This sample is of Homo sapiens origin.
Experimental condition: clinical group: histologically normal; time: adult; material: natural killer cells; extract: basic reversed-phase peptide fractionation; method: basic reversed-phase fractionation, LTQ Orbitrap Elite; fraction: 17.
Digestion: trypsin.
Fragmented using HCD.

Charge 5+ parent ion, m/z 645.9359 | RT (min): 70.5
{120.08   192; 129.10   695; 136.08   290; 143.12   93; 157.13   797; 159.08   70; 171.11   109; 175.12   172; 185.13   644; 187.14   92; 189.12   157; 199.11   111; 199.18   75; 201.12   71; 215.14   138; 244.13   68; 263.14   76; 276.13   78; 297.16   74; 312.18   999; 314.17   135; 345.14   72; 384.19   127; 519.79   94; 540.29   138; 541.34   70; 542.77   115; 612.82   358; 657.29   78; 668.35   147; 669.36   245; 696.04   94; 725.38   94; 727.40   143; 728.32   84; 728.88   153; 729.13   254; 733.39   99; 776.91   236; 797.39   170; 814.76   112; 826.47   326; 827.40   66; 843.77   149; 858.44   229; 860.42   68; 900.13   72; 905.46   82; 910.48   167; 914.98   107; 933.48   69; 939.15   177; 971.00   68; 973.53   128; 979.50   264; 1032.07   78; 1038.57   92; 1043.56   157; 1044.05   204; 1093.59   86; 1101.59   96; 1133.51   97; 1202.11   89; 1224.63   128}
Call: ALEPTGQSGEAVKELYSQLGEKLEQLDHR [99%]
PTMs: none
Explained intensity: 62%
Bonds covered: 21 of 28
Organism: Homo sapiens
Order not shown by the fragments: A1-L2, G6-Q7, G9-V12, G20-E21, L26-D27
Peaks accounted for: 136.08 -> Y immonium, 143.12 -> internal AV-CO, 157.13 -> a2, 159.08 -> internal TG, 171.11 -> internal AV, 175.12 -> y1, 185.13 -> b2, 199.11 -> internal PT, 312.18 -> y2, 314.17 -> b3, 345.14 -> internal SGEA, 384.19 -> internal PTGQ, 519.79 -> y8++, 540.29 -> y4, 612.82 -> y10++, 668.35 -> y5, 669.36 -> y11++, 696.04 -> y17+++, 733.39 -> y12++, 776.91 -> y13++, 797.39 -> y6, 814.76 -> y21+++, 843.77 -> y22+++, 858.44 -> y14++, 905.46 -> y24+++, 910.48 -> y7, 914.98 -> y15++, 939.15 -> y25+++, 979.50 -> y16++, 1038.57 -> y8, 1043.56 -> y17++, 1224.63 -> y10